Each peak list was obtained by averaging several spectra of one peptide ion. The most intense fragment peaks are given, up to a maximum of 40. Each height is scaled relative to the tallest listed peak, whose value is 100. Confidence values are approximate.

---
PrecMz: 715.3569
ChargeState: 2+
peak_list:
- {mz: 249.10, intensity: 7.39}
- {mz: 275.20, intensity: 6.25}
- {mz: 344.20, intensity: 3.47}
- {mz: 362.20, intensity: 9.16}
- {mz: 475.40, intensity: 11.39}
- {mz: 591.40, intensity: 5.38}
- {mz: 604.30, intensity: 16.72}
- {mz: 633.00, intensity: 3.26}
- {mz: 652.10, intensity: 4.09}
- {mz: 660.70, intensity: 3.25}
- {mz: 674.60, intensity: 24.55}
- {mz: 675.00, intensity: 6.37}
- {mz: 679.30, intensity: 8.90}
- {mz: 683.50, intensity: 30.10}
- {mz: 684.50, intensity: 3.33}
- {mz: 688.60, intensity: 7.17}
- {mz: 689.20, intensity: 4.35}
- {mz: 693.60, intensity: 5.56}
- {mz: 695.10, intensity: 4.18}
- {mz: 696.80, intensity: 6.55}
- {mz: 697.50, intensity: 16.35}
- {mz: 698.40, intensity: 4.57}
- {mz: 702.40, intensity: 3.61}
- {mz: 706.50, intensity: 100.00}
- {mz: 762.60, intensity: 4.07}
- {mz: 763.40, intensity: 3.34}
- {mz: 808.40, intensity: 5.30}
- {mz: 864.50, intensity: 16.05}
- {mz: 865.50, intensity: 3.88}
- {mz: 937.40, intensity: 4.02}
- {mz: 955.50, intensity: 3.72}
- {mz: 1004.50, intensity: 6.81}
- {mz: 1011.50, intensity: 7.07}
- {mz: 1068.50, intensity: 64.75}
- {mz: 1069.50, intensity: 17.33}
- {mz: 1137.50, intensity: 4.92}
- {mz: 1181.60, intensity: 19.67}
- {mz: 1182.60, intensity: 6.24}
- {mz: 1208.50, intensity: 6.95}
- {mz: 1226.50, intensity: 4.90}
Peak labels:
706.50: p-H2O(2+)
1068.50: y10
1181.60: y11
1069.50: y10 M+1
604.30: y6
864.50: y8
475.40: y5
362.20: b3
249.10: b2
1011.50: y9
1208.50: b11-H2O
275.20: y3
1182.60: y11 M+1
591.40: y11(2+)
808.40: b7-H2O
1137.50: b10-H2O
1226.50: b11
937.40: b8-H2O
865.50: y8 M+1
955.50: b8
344.20: b3-H2O
Candidate peptides:
  M(+15.99)TIGM(+15.99)FIESLAGK [high, 99%]
Formula: C62H104N14O20S2; Intensity explained: 68%; Backbone bonds with an ion: 8 of 12; Order not fixed by the main ion series: M1-T2, F6-I7, S9-L10, G12-K13

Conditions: The sample is from Schizosaccharomyces pombe. MS2 fragmentation method: CID. Low-resolution MS/MS; allow 0.5 m/z on fragment masses.